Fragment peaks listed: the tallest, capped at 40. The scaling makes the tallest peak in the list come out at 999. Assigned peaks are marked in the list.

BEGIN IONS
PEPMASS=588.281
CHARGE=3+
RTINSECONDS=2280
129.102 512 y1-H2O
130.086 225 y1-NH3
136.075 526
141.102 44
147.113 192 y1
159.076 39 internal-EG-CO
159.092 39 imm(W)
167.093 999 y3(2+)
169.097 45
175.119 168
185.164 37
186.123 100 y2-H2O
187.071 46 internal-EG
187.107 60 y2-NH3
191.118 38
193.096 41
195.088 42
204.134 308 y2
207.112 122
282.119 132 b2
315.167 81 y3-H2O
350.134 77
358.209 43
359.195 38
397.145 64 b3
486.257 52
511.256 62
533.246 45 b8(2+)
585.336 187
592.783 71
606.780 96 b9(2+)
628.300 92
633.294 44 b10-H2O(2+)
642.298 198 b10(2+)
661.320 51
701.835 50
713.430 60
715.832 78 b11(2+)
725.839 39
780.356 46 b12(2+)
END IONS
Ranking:
1) H(+57.02)SDWQRPTFAFEGK | possible
2) (+57.02)-HSDWQRPTFAFEGK | unlikely
The fragments leave the site open.
Taxon: Escherichia coli
Precursor neutral mass: 1761.821 Da

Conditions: The analysed material came from Escherichia coli. The proteins underwent trypsin digestion. How were the spectra acquired? On Q Exactive, using HCD.